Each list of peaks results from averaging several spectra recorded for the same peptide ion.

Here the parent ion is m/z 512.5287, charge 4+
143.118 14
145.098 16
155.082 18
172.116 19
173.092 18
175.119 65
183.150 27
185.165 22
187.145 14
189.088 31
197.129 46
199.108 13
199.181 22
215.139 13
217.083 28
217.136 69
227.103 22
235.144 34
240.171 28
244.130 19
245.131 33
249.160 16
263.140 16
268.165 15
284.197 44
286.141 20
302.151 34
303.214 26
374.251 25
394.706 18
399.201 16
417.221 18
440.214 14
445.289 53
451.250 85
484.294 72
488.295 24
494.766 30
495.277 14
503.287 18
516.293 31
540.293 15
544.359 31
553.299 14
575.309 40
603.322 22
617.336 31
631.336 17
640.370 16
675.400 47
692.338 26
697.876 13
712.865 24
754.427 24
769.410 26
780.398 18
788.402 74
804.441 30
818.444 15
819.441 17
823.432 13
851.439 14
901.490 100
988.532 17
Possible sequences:
* E(-18.01)IVSELDKHIIGQDNAKR | 99%
Modified residues: cyclisation to pyroglutamate on E1
Matched intensity: 36%
From protein: ATP-dependent protease ATPase subunit HslU (hslU, P0A6H5)
Matched peaks:
ion	m/z
y1	175.12
a2	197.13
internal IIG	284.20
y2	303.21
y3	374.25
y7(2+)	394.71
y8(2+)	451.25
y4	488.30
y13(3+)	503.29
y15(3+)	575.31
y5	603.32
y11(2+)	640.37
y12(2+)	697.88
y13(2+)	754.43
b14(2+)	780.40
y7	788.40
y8	901.49

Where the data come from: The sample analysed here came from Escherichia coli. Frag. method: HCD.